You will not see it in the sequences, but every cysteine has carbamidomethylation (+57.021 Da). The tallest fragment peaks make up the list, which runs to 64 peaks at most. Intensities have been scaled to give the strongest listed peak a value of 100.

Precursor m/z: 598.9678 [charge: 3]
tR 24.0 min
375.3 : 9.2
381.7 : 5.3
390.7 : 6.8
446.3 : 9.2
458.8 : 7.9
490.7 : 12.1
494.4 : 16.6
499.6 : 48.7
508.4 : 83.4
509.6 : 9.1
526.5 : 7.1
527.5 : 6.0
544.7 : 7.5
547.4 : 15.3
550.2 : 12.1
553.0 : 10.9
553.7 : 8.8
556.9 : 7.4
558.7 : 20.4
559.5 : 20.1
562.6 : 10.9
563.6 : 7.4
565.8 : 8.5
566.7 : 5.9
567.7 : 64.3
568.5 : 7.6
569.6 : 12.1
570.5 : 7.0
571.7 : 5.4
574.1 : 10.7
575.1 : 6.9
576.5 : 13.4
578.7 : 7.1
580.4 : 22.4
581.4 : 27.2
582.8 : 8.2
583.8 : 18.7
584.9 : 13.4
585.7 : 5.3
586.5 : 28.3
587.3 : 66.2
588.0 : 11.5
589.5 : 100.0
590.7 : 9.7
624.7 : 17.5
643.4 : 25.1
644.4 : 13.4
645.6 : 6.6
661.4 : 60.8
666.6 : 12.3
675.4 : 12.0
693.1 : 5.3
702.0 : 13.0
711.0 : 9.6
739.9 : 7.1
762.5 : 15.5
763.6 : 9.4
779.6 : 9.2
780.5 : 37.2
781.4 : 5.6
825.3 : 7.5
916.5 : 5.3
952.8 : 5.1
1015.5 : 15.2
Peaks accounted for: no ion series assigned
Proposed peptide: unidentified

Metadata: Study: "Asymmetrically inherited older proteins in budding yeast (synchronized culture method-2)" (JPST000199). In terms of species, the sample is from Saccharomyces cerevisiae. Experimental condition: run type: fraction series; material: daughter cells; time: one synchronized cell cycle from virgin G1 cells; fraction: 20. Proteins were subjected to digestion with trypsin. The instrument used was LTQ Orbitrap. Expect fragment mass errors of up to 0.5 m/z.